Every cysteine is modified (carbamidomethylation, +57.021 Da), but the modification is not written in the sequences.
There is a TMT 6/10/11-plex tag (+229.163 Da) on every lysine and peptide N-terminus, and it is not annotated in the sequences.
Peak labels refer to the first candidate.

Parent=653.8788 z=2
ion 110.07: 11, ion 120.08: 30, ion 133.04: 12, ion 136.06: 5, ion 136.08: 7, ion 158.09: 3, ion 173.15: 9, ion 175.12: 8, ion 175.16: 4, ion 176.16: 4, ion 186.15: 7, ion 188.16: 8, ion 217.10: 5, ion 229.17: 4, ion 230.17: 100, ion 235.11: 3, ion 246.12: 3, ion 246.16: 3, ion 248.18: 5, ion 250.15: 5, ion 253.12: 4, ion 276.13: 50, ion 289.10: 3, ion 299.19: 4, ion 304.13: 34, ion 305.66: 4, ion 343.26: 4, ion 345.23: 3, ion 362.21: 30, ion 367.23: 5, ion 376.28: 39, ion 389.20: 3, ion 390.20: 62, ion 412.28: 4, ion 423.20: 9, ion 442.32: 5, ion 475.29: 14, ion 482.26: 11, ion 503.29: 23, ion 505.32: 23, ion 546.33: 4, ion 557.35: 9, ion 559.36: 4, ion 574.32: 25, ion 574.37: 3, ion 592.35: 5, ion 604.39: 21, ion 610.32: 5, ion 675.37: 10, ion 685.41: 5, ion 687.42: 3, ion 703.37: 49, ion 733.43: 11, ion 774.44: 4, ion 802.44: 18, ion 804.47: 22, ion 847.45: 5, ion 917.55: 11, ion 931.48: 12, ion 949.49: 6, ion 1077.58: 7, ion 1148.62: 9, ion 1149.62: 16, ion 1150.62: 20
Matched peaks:
* 230.17 = intact tag
* 703.37 = b4
* 376.28 = y1
* 574.32 = b3
* 505.32 = y2
* 503.29 = b2
* 804.47 = y5
* 604.39 = y3
* 802.44 = b5
* 475.29 = a2
* 133.04 = immonium C(cam)
* 931.48 = b6
* 733.43 = y4
* 675.37 = a4
* 774.44 = a5
* 343.26 = b1
* 546.33 = a3
Rank 1: LCAEVEK
Certainty: 0.55
Other possibilities: LCAEEVK (prob. 0.20)
These differ by one swap of neighbours.

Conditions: Sample from Mus musculus. Experimental condition: strain: C57BL/6J; material: pancreatic islets.